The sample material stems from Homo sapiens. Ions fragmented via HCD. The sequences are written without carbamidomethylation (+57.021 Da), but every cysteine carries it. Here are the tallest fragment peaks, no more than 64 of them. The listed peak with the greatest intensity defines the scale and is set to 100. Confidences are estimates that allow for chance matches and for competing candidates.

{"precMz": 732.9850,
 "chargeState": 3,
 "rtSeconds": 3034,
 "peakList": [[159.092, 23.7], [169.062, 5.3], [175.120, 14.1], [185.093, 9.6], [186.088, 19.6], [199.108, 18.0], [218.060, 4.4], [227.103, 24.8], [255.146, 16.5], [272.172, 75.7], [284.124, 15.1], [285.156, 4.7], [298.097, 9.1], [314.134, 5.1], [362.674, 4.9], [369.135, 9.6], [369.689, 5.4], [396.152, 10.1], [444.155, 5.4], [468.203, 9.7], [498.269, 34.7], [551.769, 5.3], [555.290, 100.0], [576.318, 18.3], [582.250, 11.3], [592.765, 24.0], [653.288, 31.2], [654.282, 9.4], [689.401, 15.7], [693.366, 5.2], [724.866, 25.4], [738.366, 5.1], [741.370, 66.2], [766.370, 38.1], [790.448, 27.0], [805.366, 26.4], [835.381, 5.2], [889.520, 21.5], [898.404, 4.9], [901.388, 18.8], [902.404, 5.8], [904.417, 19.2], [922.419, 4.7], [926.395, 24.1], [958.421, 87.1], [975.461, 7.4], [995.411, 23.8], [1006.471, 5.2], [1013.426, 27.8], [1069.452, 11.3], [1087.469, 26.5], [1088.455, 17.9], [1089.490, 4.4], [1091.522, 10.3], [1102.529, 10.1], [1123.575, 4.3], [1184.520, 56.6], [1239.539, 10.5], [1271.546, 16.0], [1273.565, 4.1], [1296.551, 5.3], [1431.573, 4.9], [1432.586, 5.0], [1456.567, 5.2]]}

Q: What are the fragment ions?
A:
y1 +R: 175.120
y2 +P: 272.172
y4 +PE: 498.269
y5 +G: 555.290
y6 +W: 741.370
y7 +C: 901.388
y8 +G: 958.421
y9 +E: 1087.469
y10 +P: 1184.520
y10 2+: 592.765
y11 +S: 1271.546
y12 +C: 1431.573
b2 +GQ: 186.088
b3 +V: 285.156
b5 +CH: 582.250
b6 +A: 653.288
b7 +L: 766.370
b8 +C: 926.395
b9 +S: 1013.426
b11 +PE: 1239.539
b12 +G: 1296.551
b13 +C: 1456.567
y2-NH3: 255.146
y6-NH3 2+: 362.674
y9-H2O: 1069.452
b2-NH3: 169.062
b9-H2O: 995.411
a8: 898.404
SP internal: 185.093
PE-CO internal: 199.108
GC internal: 218.060
PE internal: 227.103
PEG internal: 284.124
CH internal: 298.097
SPE internal: 314.134
CHA internal: 369.135
PEGC internal: 444.155
VCHA internal: 468.203
immonium W: 159.092
y12 iso1: 1432.586

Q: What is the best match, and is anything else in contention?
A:
- GQVCHALCSPEGCWGPEPR (very strong, 99%)